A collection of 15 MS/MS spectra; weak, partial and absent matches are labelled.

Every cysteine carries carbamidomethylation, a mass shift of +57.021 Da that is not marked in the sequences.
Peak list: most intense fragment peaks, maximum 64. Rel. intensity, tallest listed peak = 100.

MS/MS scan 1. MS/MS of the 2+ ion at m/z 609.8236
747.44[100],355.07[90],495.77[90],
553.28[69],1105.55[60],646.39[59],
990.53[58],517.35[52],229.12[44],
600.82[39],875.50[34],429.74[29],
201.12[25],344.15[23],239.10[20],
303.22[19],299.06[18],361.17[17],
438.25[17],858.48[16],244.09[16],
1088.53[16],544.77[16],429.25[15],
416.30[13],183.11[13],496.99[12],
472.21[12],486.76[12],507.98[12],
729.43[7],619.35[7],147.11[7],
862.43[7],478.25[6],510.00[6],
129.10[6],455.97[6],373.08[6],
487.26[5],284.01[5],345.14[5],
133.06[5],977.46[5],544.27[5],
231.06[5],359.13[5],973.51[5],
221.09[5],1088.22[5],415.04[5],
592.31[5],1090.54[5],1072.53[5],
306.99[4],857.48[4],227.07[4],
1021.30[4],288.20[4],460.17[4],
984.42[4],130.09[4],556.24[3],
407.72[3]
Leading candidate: IDDQTETIRK
How sure: confident
Error: +6.1 ppm
Protein's organism: Homo sapiens
Residues the ladder does not order: none
Identified fragments: 129.10: y1-H2O, 130.09: y1-NH3, 147.11: y1, 201.12: a2, 229.12: b2, 231.06: internal-DD, 244.09: internal-DQ, 303.22: y2, 344.15: b3, 345.14: internal-DQT, 416.30: y3, 429.25: y7-H2O^2, 429.74: y7-NH3^2, 438.25: y7^2, 460.17: internal-DDQT, 472.21: b4, 486.76: y8-H2O^2, 487.26: y8-NH3^2, 495.77: y8^2, 517.35: y4, 544.27: y9-H2O^2, 544.77: y9-NH3^2, 553.28: y9^2, 600.82: parent-H2O^2, 646.39: y5, 729.43: y6-H2O, 747.44: y6, 858.48: y7-NH3, 875.50: y7, 990.53: y8, 1072.53: b9, 1088.53: y9-NH3, 1105.55: y9

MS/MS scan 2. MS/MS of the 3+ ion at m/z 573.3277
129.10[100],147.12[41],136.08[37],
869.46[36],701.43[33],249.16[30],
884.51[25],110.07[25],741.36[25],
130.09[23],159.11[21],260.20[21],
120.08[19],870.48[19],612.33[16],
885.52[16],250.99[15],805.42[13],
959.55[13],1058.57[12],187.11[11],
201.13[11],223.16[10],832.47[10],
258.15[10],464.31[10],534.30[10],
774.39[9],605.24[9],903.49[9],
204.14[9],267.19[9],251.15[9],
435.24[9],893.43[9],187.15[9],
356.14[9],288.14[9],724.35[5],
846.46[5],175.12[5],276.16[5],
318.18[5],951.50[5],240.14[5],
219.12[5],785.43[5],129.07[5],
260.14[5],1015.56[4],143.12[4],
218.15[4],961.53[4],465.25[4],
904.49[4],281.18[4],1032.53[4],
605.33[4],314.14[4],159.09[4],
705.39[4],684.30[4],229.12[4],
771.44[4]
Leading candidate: [Acetyl]-PKIQQLVKEFFNGK
How sure: probable
Error: +2.9 ppm
Protein's organism: Homo sapiens
Residues the ladder does not order: P1-Q4, Q5-V7
Identified fragments: 120.08: immonium F, 129.10: y1-H2O, 130.09: y1-NH3, 147.12: y1, 187.11: y2-NH3, 204.14: y2, 318.18: y3, 435.24: y7^2, 465.25: y4, 605.33: y10^2, 612.33: y5, 724.35: y6-NH3, 741.36: y6, 869.46: y7, 951.50: y8-NH3

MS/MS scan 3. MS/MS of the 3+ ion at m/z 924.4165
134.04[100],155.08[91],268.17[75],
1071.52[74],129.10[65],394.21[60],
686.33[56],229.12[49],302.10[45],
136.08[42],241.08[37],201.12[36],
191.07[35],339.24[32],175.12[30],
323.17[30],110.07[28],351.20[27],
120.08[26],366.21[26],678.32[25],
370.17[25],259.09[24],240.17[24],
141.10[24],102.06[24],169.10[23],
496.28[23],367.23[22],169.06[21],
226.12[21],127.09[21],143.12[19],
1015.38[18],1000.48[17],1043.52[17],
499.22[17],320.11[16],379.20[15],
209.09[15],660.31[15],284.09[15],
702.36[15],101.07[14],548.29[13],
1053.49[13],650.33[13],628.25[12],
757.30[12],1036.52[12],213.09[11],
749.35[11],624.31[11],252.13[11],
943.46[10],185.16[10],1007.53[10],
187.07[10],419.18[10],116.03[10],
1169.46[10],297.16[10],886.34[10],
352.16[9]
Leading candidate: APPGAPGPGPGSGAPGSQEEEEEPGLVEGD
How sure: probable
Error: +2.6 ppm
Protein's organism: Homo sapiens
Residues the ladder does not order: A1-P2, P3-G4, P6-G7, P8-G9, P10-S12, P15-E23, P24-L26
Identified fragments: 101.07: immonium Q, 102.06: immonium E, 116.03: y1-H2O, 134.04: y1, 141.10: a2, 169.10: b2, 191.07: y2, 226.12: internal-PGA, 252.13: internal-PPG, 268.17: internal-PGL, 302.10: y3-H2O, 320.11: y3, 323.17: b4, 366.21: a5, 367.23: internal-PGLV, 370.17: internal-PGSQ, 394.21: b5, 419.18: y4, 496.28: internal-PGLVE, 499.22: internal-PGSQE, 548.29: b7, 628.25: internal-PGSQEE, 686.33: y7, 702.36: b9, 943.46: b12, 1000.48: b13, 1043.52: a14, 1071.52: b14

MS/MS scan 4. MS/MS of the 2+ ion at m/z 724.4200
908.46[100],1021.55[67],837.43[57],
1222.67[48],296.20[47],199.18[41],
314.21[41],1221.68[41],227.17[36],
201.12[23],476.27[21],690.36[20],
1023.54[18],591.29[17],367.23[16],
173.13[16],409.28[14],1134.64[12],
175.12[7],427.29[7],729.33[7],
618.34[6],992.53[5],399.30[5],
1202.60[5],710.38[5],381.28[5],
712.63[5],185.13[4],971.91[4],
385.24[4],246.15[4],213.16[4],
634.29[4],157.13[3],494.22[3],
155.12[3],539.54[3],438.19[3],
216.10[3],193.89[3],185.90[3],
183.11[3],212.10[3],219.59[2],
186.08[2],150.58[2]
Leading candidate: LLSILAFVDMVAR
How sure: confident
Error: -1.0 ppm
Protein's organism: Homo sapiens
Residues the ladder does not order: M10-V11
Identified fragments: 157.13: internal-LA-CO, 173.13: internal-LS-CO, 175.12: y1, 183.11: internal-LS-H2O, 185.13: internal-LA, 199.18: a2, 201.12: internal-LS, 227.17: b2, 246.15: y2, 296.20: b3-H2O, 314.21: b3, 385.24: internal-SILA, 399.30: a4, 409.28: b4-H2O, 427.29: b4, 476.27: y4, 591.29: y5, 690.36: y6, 837.43: y7, 908.46: y8, 1021.55: y9, 1134.64: y10

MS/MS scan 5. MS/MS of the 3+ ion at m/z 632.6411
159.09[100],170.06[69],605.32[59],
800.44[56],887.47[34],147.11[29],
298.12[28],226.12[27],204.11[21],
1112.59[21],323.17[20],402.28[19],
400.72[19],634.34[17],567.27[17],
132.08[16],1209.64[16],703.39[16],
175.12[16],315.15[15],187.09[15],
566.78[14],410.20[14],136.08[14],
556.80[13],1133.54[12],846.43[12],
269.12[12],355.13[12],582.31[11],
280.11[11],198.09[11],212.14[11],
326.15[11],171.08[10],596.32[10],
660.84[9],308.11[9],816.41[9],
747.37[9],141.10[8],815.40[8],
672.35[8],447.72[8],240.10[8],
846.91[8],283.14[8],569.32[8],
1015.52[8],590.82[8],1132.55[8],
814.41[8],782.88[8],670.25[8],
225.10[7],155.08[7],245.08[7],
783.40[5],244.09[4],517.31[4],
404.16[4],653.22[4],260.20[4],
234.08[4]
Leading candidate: WQQDEPPQSPWDRVK
How sure: confident
Error: +2.8 ppm
Protein's organism: Homo sapiens
Residues the ladder does not order: W1-Q2, Q3-E5, R13-V14
Identified fragments: 147.11: y1, 159.09: immonium W, 226.12: internal-PQ, 244.09: internal-QD, 245.08: internal-DE, 298.12: b2-NH3, 315.15: b2, 323.17: internal-PPQ, 400.72: y6^2, 402.28: y3, 410.20: internal-PPQS, 517.31: y4, 556.80: y9^2, 596.32: y10-H2O^2, 605.32: y10^2, 660.84: y11-H2O^2, 670.25: b5-NH3, 703.39: y5, 782.88: y13-NH3^2, 800.44: y6, 846.91: y14-NH3^2, 887.47: y7, 1015.52: y8, 1112.59: y9, 1209.64: y10

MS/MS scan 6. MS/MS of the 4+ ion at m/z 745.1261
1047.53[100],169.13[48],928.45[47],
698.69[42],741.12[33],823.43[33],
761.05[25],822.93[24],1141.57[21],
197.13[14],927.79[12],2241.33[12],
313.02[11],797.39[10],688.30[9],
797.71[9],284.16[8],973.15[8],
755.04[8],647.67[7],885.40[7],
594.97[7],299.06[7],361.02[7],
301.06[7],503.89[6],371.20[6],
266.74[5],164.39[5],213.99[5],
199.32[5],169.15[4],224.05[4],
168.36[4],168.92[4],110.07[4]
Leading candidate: PVSSQAQWPGSAHGVVLRPPENHNAGER
How sure: possible
Identified fragments: 110.07: immonium H, 169.13: a2, 197.13: b2, 284.16: b3, 371.20: b4, 698.69: y20^3, 822.93: y15^2, 823.43: y15^2 isotope, 927.79: y26^3, 1047.53: y20^2

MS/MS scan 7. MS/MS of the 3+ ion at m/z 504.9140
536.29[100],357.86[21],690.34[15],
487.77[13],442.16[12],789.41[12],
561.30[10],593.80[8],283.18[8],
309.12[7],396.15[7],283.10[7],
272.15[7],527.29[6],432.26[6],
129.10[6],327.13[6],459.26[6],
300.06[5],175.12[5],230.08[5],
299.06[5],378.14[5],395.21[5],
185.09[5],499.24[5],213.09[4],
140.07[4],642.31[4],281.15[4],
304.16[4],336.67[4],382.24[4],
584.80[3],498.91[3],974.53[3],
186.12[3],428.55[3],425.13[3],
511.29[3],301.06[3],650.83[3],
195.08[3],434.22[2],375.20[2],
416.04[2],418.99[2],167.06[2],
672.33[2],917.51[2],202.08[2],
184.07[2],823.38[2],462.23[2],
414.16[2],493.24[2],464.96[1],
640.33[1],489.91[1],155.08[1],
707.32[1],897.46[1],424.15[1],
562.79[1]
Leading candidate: [Gln->pyro-Glu]-QTNDPGKVEEKER
How sure: confident
Error: -0.9 ppm
Protein's organism: Homo sapiens
Residues the ladder does not order: Q1-T2
Identified fragments: 155.08: internal-PG, 175.12: y1, 185.09: a2, 186.12: internal-GK, 195.08: b2-H2O, 202.08: internal-ND-CO, 213.09: b2, 230.08: internal-ND, 272.15: y4-H2O^2, 281.15: y4^2, 283.18: internal-PGK, 304.16: y2, 309.12: b3-H2O, 327.13: b3, 336.67: y5-H2O^2, 382.24: internal-PGKV, 395.21: y6^2, 414.16: a4, 424.15: b4-H2O, 425.13: b4-NH3, 432.26: y3, 434.22: y11^3, 442.16: b4, 459.26: y7^2, 487.77: y8^2, 498.91: parent-H2O^3, 499.24: parent-NH3^3, 511.29: internal-PGKVE, 527.29: y9-H2O^2, 536.29: y9^2, 561.30: y4, 584.80: y10-H2O^2, 593.80: y10^2, 640.33: internal-PGKVEE, 642.31: y11-NH3^2, 650.83: y11^2, 672.33: y5-H2O, 690.34: y5, 789.41: y6, 917.51: y7, 974.53: y8

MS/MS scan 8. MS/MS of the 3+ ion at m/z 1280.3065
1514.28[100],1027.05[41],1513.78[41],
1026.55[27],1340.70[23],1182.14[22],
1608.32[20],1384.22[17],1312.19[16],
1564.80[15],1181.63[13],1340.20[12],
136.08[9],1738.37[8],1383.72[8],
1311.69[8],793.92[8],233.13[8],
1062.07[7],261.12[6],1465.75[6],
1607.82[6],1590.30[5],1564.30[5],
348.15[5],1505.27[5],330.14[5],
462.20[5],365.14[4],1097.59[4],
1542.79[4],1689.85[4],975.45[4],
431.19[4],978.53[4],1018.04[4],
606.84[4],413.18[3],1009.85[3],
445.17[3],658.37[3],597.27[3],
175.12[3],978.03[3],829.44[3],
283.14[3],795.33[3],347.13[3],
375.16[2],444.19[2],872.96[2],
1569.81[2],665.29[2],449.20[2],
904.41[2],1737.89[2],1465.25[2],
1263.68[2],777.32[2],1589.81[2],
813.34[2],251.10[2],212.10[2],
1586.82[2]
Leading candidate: YSNPYSTPYSGPYPAAAPPLSAPNYPTISRPLICR
How sure: confident
Error: +4.0 ppm
Protein's organism: Homo sapiens
Residues the ladder does not order: Y1-S2, P12-Y13, P14-A15, P19-L20, P23-Y25, P26-R30, P31-C34
Identified fragments: 136.08: immonium Y, 175.12: y1, 251.10: b2, 283.14: internal-APN, 330.14: internal-PYS-H2O, 347.13: b3-H2O, 348.15: internal-PYS, 365.14: b3, 375.16: internal-NPY, 444.19: b4-H2O, 445.17: b4-NH3, 449.20: internal-PYST, 462.20: b4, 606.84: y10^2, 658.37: y5, 665.29: internal-PYSGPY, 793.92: y13^2, 795.33: b7-H2O, 813.34: b7, 829.44: y14^2, 872.96: y15^2, 978.03: y17^2, 978.53: y17^2 isotope, 1018.04: y18-NH3^2, 1026.55: y18^2, 1027.05: y18^2 isotope, 1062.07: y19^2, 1097.59: y20^2, 1181.63: y22^2, 1182.14: y22^2 isotope, 1311.69: y24^2, 1312.19: y24^2 isotope, 1340.20: y25^2, 1340.70: y25^2 isotope, 1383.72: y26^2, 1384.22: y26^2 isotope, 1465.25: y27^2, 1465.75: y27^2 isotope, 1505.27: y28-NH3^2, 1513.78: y28^2, 1514.28: y28^2 isotope, 1564.30: y29^2, 1564.80: y29^2 isotope, 1569.81: y13-NH3, 1607.82: y30^2, 1608.32: y30^2 isotope

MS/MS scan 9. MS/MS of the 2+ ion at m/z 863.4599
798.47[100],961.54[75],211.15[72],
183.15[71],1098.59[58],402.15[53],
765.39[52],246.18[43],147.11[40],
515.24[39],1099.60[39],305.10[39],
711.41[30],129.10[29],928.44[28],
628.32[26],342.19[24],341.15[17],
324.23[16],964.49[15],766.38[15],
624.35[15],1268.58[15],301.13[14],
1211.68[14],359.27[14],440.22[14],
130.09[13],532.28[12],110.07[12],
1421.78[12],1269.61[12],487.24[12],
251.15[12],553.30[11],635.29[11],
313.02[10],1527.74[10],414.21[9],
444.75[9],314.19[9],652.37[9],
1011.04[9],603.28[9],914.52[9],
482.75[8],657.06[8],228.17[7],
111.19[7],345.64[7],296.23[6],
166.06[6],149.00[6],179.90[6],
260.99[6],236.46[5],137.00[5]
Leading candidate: [Acetyl]-MMPIIHYPNEVIVK
How sure: confident
Error: +3.4 ppm
Protein's organism: Homo sapiens
Residues the ladder does not order: M1-M2, P8-E10
Identified fragments: 110.07: immonium H, 129.10: y1-H2O, 130.09: y1-NH3, 147.11: y1, 183.15: internal-PI-CO, 211.15: internal-PI, 228.17: y2-H2O, 246.18: y2, 251.15: internal-IH, 301.13: internal-HY, 305.10: b2, 324.23: internal-PII, 341.15: internal-PNE, 342.19: internal-MPI, 359.27: y3, 402.15: b3, 440.22: internal-PNEV, 487.24: a4, 515.24: b4, 553.30: internal-PNEVI, 624.35: internal-PIIHY, 628.32: b5, 652.37: internal-PNEVIV, 711.41: y12^2, 765.39: b6, 798.47: y7, 928.44: b7, 961.54: y8, 1098.59: y9, 1211.68: y10, 1268.58: b10

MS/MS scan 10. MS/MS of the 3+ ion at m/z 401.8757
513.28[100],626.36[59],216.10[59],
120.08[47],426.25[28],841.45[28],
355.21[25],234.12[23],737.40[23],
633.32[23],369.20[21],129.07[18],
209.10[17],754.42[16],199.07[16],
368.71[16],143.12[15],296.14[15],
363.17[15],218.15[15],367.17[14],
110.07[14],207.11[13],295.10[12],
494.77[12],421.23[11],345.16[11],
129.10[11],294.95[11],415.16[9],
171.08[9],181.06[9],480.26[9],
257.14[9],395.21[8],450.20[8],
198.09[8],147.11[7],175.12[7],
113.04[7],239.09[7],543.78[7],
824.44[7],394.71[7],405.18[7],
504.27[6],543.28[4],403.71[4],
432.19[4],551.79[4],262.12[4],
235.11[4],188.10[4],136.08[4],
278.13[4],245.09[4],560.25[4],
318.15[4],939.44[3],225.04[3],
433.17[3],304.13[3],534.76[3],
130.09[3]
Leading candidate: TNFSQLSAHAK
How sure: confident
Error: +0.7 ppm
Protein's organism: Homo sapiens
Residues the ladder does not order: none
Identified fragments: 110.07: immonium H, 120.08: immonium F, 129.10: y1-H2O, 130.09: y1-NH3, 147.11: y1, 188.10: a2, 198.09: b2-H2O, 199.07: b2-NH3, 207.11: internal-FS-CO, 209.10: internal-AH, 216.10: b2, 218.15: y2, 234.12: internal-NF-CO, 235.11: internal-FS, 257.14: y5^2, 262.12: internal-NF, 278.13: internal-SAH-H2O, 296.14: internal-SAH, 345.16: b3-H2O, 355.21: y3, 363.17: b3, 367.17: internal-SAHA, 368.71: y7-H2O^2, 369.20: y7-NH3^2, 421.23: y8^2, 426.25: y4, 432.19: b4-H2O, 433.17: b4-NH3, 450.20: b4, 494.77: y9^2, 513.28: y5, 543.28: y10-NH3^2, 551.79: y10^2, 560.25: b5-H2O, 626.36: y6, 737.40: y7-NH3, 754.42: y7, 824.44: y8-NH3, 841.45: y8

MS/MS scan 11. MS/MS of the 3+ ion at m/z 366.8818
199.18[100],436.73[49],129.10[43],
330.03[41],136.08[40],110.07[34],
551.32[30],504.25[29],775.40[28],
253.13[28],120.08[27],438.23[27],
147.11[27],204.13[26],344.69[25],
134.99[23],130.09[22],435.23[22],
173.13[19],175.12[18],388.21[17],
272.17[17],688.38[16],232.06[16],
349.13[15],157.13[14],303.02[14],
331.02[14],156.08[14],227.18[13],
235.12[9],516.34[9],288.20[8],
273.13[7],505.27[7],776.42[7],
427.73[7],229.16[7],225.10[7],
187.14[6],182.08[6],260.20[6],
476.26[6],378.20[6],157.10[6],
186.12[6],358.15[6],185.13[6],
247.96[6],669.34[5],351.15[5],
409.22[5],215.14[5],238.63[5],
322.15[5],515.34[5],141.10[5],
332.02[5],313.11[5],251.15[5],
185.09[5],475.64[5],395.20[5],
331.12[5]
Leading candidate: IIPSHLAYGK
How sure: confident
Error: +0.2 ppm
Protein's organism: Homo sapiens
Residues the ladder does not order: A7-Y8
Identified fragments: 110.07: immonium H, 129.10: y1-H2O, 130.09: y1-NH3, 136.08: immonium Y, 147.11: y1, 157.10: internal-PS-CO, 157.13: internal-LA-CO, 185.09: internal-PS, 185.13: internal-LA, 186.12: y2-H2O, 199.18: a2, 204.13: y2, 225.10: internal-SH, 227.18: b2, 251.15: internal-HL, 322.15: internal-PSH, 344.69: y6^2, 388.21: y7^2, 409.22: internal-SHLA, 427.73: y8-H2O^2, 435.23: internal-IPSH, 436.73: y8^2, 438.23: y4, 551.32: y5, 688.38: y6, 775.40: y7

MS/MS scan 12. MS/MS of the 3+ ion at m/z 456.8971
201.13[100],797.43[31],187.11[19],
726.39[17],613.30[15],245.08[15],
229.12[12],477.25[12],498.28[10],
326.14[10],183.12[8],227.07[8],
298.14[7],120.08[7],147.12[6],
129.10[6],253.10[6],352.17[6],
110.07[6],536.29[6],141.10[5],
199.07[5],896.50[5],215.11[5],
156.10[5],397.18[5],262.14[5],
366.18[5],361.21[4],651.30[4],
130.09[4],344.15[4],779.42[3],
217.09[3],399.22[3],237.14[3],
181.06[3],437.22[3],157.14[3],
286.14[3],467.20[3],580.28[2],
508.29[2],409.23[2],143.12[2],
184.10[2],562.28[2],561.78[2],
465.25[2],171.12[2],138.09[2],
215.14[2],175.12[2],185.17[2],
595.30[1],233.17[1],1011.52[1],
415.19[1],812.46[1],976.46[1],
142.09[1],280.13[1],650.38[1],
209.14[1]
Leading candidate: DLEDVALDHVDK
How sure: confident
Error: +9.2 ppm
Protein's organism: Homo sapiens
Residues the ladder does not order: D1-L2
Identified fragments: 110.07: immonium H, 129.10: y1-H2O, 130.09: y1-NH3, 143.12: internal-VA-CO, 147.12: y1, 171.12: internal-VA, 187.11: internal-DV-CO, 201.13: a2, 209.14: internal-HV-CO, 215.11: internal-DV, 217.09: internal-ED-CO, 227.07: internal-ED-H2O, 229.12: b2, 237.14: internal-HV, 245.08: internal-ED, 253.10: internal-DH, 262.14: y2, 286.14: internal-DVA, 326.14: internal-EDV-H2O, 344.15: internal-EDV, 352.17: internal-DHV, 361.21: y3, 366.18: internal-LDH, 399.22: y7^2, 415.19: internal-EDVA, 437.22: internal-ALDH, 465.25: internal-LDHV, 467.20: internal-DHVD, 498.28: y4, 561.78: y10-H2O^2, 562.28: y10-NH3^2, 595.30: y5-H2O, 613.30: y5, 726.39: y6, 779.42: y7-H2O, 797.43: y7, 896.50: y8, 1011.52: y9

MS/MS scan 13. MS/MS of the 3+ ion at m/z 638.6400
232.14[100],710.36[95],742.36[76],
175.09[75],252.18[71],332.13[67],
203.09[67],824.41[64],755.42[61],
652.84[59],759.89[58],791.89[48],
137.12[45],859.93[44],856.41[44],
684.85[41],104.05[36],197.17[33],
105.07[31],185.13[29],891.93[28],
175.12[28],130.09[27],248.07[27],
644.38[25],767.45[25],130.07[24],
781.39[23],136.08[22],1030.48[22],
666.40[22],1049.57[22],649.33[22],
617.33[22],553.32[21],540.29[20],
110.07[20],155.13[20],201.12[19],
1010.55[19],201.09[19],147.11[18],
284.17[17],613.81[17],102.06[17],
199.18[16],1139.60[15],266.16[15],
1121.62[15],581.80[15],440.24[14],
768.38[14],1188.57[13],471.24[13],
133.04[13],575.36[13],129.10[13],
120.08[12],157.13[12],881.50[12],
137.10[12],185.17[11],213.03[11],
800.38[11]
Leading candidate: MAEVDAAM[Oxidation]AARPHSIDGR
How sure: confident
Error: +5.1 ppm
Protein's organism: Homo sapiens
Residues the ladder does not order: A9-R11, P12-D16
Identified fragments: 102.06: immonium E, 104.05: immonium M, 110.07: immonium H, 175.09: a2, 175.12: y1, 203.09: b2, 232.14: y2, 332.13: b3, 540.29: y10^2, 581.80: y11-CH4SO^2, 613.81: y11^2, 617.33: y12-CH4SO^2, 649.33: y12^2, 652.84: y13-CH4SO^2, 684.85: y13^2, 710.36: y14-CH4SO^2, 742.36: y14^2, 759.89: y15-CH4SO^2, 781.39: y7, 791.89: y15^2, 824.41: y16-CH4SO^2, 856.41: y16^2, 859.93: y17-CH4SO^2, 891.93: y17^2

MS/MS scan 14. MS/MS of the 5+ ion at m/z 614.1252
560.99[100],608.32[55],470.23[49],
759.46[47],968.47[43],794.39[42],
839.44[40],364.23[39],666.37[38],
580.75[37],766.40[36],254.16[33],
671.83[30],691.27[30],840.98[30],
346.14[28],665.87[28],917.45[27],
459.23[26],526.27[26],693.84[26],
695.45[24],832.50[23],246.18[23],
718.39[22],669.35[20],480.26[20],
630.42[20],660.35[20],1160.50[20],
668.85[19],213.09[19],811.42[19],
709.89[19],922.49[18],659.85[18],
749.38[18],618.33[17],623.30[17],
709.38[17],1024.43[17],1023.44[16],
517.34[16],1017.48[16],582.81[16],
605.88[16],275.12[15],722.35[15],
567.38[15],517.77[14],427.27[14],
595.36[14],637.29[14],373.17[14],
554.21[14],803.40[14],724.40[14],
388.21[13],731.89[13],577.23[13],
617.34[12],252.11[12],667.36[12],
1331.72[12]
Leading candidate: LLHACAHNPTGVDPRPEQWKEIATVVK
How sure: probable
Error: +0.9 ppm
Protein's organism: Homo sapiens
Residues the ladder does not order: L1-H3, A4-H7, P9-D13, P14-P16, E17-K20, A23-V25, V26-K27
Identified fragments: 246.18: y2, 364.23: b3, 373.17: internal-TGVD, 459.23: b8^2, 470.23: internal-PTGVD, 480.26: internal-PRPE, 517.34: y5, 560.99: y14^3, 608.32: internal-PRPEQ, 630.42: y6, 665.87: y11^2, 693.84: b13^2, 759.46: y7, 794.39: internal-PRPEQW, 803.40: b7, 840.98: y14^2, 917.45: b8

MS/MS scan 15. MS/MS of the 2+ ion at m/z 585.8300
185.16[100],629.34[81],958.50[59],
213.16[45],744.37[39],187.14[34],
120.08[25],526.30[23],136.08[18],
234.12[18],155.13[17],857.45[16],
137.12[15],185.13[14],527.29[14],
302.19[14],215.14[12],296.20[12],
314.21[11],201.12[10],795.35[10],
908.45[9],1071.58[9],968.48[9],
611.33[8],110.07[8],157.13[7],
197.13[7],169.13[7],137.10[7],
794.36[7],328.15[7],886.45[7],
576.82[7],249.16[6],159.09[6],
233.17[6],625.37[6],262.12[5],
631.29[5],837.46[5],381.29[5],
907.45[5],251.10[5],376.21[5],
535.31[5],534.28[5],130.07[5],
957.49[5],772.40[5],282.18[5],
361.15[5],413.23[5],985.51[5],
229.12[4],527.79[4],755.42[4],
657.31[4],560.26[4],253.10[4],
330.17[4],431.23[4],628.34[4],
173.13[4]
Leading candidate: VITIN[Deamidated]PRNSR
How sure: probable
Error: -5.3 ppm
Protein's organism: Homo sapiens
Residues the ladder does not order: P6-R10
Identified fragments: 185.16: a2, 213.16: b2, 229.12: internal-IN[Deamidated], 296.20: b3-H2O, 314.21: b3, 527.29: y9-H2O^2, 576.82: parent-H2O^2, 611.33: y5-H2O, 629.34: y5, 744.37: y6, 857.45: y7, 958.50: y8, 1071.58: y9

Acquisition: The specimen is from Homo sapiens. MS/MS fragmentation: HCD.